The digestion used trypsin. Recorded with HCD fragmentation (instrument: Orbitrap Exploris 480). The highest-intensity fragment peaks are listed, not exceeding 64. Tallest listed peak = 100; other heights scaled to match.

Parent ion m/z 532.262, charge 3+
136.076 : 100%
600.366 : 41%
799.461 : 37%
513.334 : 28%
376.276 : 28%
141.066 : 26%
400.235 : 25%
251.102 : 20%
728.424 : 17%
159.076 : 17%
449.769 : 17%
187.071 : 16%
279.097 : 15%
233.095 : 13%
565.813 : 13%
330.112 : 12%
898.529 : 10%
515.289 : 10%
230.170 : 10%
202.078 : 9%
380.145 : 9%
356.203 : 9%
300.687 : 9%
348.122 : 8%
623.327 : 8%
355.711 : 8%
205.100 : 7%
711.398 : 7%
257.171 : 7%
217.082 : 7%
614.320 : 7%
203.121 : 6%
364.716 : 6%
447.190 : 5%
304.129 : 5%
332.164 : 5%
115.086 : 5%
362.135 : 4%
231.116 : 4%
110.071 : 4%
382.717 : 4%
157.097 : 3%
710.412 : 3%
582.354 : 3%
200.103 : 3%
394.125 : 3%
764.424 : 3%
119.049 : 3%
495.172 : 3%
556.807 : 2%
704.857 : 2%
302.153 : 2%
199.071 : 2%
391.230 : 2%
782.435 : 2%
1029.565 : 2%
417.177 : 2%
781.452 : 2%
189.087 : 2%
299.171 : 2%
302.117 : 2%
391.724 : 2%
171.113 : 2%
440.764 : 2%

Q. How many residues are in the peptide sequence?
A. Number of residues: 12.

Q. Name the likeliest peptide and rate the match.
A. ADYDTMVAQSHK(tmt)
Probability: 0.99
Competing matches: none found

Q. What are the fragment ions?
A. 110.071 imm. H, 136.076 imm. Y, 159.076 a2, 171.113 int VA, 187.071 b2, 189.087 int DT-CO, 199.071 int DT-H2O, 200.103 int AQ, 203.121 int MV-CO, 205.100 int TM-CO, 217.082 int DT, 230.170 tag ion, 231.116 int MV, 233.095 int TM, 251.102 int DY-CO, 257.171 y2²⁺, 279.097 int DY, 299.171 int VAQ, 300.687 y3²⁺, 302.153 int MVA, 330.112 int DTM-H2O, 332.164 int TMV, 348.122 int DTM, 355.711 y4-H2O²⁺, 356.203 y4-NH3²⁺, 362.135 int YDT-H2O, 364.716 y4²⁺, 376.276 y1, 380.145 int YDT, 391.230 y5-H2O²⁺, 391.724 y5-NH3²⁺, 394.125 int DYD, 400.235 y5²⁺, 440.764 y6-H2O²⁺, 447.190 int DTMV, 449.769 y6²⁺, 495.172 int DYDT, 513.334 y2, 515.289 y7²⁺, 556.807 y8-H2O²⁺, 565.813 y8²⁺, 582.354 y3-H2O, 600.366 y3, 614.320 y9-H2O²⁺, 623.327 y9²⁺, 704.857 y10²⁺, 710.412 y4-H2O, 711.398 y4-NH3, 728.424 y4, 781.452 y5-H2O, 782.435 y5-NH3, 799.461 y5, 898.529 y6, 1029.565 y7

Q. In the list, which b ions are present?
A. b2.

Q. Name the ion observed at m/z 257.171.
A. Ion: y2²⁺. m/z: 257.171. Corresponds to the last 2 residues (HK), charge 2+.